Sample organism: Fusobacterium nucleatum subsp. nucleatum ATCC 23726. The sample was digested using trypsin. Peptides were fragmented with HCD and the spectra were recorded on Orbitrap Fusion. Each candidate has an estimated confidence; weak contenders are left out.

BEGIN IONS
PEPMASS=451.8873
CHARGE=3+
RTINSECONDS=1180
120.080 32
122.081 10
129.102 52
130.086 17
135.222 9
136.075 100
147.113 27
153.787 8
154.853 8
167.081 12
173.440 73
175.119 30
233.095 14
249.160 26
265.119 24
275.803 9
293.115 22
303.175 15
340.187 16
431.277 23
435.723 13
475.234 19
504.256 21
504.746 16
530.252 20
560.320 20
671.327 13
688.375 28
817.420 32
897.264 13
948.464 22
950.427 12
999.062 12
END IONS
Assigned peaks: 175.119 -> y1, 303.175 -> y2, 431.277 -> y3, 560.320 -> y4, 688.375 -> y5, 817.420 -> y6, 948.464 -> y7, 530.252 -> y8-H2O 2+, 249.160 -> a2, 265.119 -> YE-CO internal, 293.115 -> YE internal, 136.075 -> Imm-Y
Likeliest peptide: LYEMEQEKQR
Confidence: firm
Modified residues: none
Formula: C57H92N16O20S
Theoretical neutral mass: 1352.6395 Da
Matched intensity: 47%
Bond coverage: 7 of 9
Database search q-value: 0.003
Protein: Peptide chain release factor 1 (prfA, Q8R5W0)
Position in protein: 285-294
Species: Fusobacterium nucleatum
Neutral mass: 1352.640 Da